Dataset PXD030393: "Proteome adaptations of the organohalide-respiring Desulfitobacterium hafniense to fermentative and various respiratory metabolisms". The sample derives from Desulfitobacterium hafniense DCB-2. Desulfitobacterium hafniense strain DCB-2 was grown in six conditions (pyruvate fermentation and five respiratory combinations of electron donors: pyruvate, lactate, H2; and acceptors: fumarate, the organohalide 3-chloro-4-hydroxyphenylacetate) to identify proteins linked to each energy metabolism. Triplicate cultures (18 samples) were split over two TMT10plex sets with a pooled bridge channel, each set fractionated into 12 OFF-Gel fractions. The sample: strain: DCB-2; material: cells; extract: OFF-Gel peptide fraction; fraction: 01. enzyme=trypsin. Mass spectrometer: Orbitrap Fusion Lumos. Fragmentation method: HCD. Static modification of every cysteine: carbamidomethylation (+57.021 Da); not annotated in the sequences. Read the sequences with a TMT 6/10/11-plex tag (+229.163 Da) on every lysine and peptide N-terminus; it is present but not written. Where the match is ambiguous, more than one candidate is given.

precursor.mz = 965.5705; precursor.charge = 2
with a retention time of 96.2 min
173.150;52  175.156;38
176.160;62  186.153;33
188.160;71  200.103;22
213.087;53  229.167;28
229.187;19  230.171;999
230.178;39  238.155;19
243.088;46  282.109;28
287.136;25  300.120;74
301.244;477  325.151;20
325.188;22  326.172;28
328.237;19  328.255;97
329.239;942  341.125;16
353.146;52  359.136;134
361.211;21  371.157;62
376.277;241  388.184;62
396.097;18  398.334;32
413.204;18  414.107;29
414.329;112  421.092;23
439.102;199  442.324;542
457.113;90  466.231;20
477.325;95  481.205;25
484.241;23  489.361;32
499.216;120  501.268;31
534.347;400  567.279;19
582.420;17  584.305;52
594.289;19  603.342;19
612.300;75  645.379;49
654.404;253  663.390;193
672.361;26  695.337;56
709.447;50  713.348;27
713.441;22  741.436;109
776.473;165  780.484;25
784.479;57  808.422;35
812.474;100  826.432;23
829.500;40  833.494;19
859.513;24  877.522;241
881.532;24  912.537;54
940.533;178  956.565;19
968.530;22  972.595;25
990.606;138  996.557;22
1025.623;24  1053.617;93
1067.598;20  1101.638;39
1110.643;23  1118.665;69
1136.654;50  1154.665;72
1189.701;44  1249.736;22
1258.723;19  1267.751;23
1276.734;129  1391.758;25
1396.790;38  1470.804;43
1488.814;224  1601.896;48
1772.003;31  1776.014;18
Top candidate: VLPDSAQLTLEGTK (confidence 99%)
Formula: C80[13C]8H150N18[15N]2O27; Theoretical neutral mass: 1929.1188 Da; Precursor mass error: +3.9 ppm; Bonds covered: 13 of 13; Protein's organism: Desulfitobacterium hafniense; Order taken from the database: none
Labelled peaks:
ion	m/z
y1+	376.28
y2+	477.33
y3+	534.35
y4+	663.39
y5+	776.47
y6+	877.52
y7+	990.61
y8+	1118.67
y9+	1189.70
y10+	1276.73
y11+	1391.76
y12+	1488.81
y13+	1601.90
b1+	329.24
b2+	442.32
b4+	654.40
b5+	741.44
b6+	812.47
b7+	940.53
b8+	1053.62
b9+	1154.67
b10+	1267.75
b11+	1396.79
y4-H2O+	645.38
y6-H2O+	859.51
y7-H2O+	972.60
y8-NH3+	1101.64
y10-H2O+	1258.72
y12-H2O+	1470.80
b9-H2O+	1136.65
b10-H2O+	1249.74
a1+	301.24
a2+	414.33
a5+	713.44
a6+	784.48
a7+	912.54
a8+	1025.62
p-H2O++	956.57
internal-AQ	200.10
internal-PD	213.09
internal-PDS-H2O	282.11
internal-SAQ	287.14
internal-PDS	300.12
internal-LPD	326.17
internal-PDSA	371.16
internal-LPDS	413.20
internal-PDSAQ	499.22
internal-PDSAQL	612.30
whole tag	230.17